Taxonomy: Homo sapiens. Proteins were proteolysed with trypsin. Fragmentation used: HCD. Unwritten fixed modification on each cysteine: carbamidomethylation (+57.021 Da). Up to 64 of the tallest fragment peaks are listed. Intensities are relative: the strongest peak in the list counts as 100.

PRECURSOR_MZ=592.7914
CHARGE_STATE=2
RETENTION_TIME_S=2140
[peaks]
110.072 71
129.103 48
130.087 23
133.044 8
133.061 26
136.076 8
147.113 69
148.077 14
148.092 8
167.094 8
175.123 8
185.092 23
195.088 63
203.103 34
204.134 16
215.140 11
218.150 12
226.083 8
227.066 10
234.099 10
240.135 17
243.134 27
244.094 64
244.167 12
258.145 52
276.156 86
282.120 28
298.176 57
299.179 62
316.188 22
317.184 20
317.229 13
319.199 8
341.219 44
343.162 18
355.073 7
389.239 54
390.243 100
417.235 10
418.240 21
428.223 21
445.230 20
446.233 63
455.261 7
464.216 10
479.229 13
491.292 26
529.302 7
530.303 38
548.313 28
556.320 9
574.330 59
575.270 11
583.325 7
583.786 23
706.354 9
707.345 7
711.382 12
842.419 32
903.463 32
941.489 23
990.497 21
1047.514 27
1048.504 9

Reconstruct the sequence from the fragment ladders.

Converting the precursor at m/z 592.7914 (2+) to neutral mass gives 1183.568 Da.

y fragments, read from the C-terminus, starting with one water and one proton (19.018):
y1 147.113: +128.095 = K
y2 244.167: +97.054 = P
y3 341.219: +97.052 = P
y4 455.261: +114.042 = N
y5 583.325: +128.064 = Q
y6 711.382: +128.057 = Q
y7 842.419: +131.037 = M
y8 941.489: +99.070 = V
Last y ion to MH+: 243.09 = a gap that may be D + Q, or E + N, or G + W (this step gives no order)

Reading the b ions from the N-terminus, with a proton (1.007) as the start:
b2 244.094: +243.087 = a gap that may be D + Q, or E + N, or G + W (this step gives no order)
b3 343.162: +99.068 = V

Putting the steps together: [gap 243.087]VMQQNPPK. This is not a full sequence.

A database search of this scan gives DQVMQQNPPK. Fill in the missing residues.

- DQ: calculated 243.086, observed 243.087
Its calculated mass is 1183.566 Da, and the precursor gives 1183.568.

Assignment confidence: confident
Assigned peaks:
ion	m/z
y1-H2O	129.103
y1-NH3	130.087
y1	147.113
b2-H2O	226.083
b2-NH3	227.066
b2	244.094
y2	244.167
y3	341.219
b3	343.162
y4	455.261
y5	583.325
precursor-H2O^2	583.786
y6	711.382
y7	842.419
y8	941.489